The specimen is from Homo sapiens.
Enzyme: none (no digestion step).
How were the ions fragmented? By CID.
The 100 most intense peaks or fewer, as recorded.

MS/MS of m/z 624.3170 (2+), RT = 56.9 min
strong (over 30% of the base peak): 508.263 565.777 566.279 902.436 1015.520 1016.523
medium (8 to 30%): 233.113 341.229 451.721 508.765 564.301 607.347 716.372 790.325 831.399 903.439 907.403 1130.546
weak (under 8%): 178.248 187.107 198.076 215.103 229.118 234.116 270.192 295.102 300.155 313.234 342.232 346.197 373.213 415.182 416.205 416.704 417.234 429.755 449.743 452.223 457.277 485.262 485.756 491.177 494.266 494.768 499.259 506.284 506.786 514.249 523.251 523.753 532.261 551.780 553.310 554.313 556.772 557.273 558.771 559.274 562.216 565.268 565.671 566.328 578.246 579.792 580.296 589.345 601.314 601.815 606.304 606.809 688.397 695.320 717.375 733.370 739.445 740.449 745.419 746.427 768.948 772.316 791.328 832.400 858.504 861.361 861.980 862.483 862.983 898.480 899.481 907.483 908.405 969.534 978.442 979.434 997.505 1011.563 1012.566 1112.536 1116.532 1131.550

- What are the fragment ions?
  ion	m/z
b(10)^2	565.777
b(9)	1015.520
b(10)^2 13C	566.279
b(9)^2	508.263
b(8)	902.436
b(9) 13C	1016.523
y(2)	233.113
b(3)	341.229
b(10)	1130.546
b(9)^2 13C	508.765
b(8) 13C	903.439
b(8)^2	451.721
y(8)	907.403
b(7)	831.399
b(6)	716.372
b(10) 13C	1131.550
b(8)^2 13C	452.223
b(10)-H2O^2	556.772
b(7) 13C	832.400
y(3)	346.197
y(8) 13C	908.405
int(DALD)	415.182
int(LD)	229.118
b(6) 13C	717.375
b(5)	553.310
int(PDYD)	491.177
y(5)	532.261
b(10)-H2O^2 13C	557.273
int(DAL)	300.155
y(4)	417.234
b(3) 13C	342.232
y(2)-H2O	215.103
a(3)	313.234
b(7)^2	416.205
b(9)-H2O^2	499.259
y(9)	978.442
b(2)	270.192
y(6)	695.320
b(9)-H2O	997.505
y(2) 13C	234.116
b(7)^2 13C	416.704
b(10)-H2O	1112.536
b(5) 13C	554.313
int(PDYDA)	562.216
y(5)-H2O	514.249

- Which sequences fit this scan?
  RLAPDYDALDV (99%)

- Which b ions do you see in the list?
  b2, b3, b5, b6, b7, b8, b9 and b10.

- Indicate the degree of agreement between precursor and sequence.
  The theoretical m/z is 624.3170, which gives an error of +0.1 ppm.

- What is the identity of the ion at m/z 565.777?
  The identity of the m/z 565.777 peak is b(10)^2: the first 10 residues (RLAPDYDALD), charge 2+.

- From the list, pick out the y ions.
  y2, y3, y4, y5, y6, y8 and y9.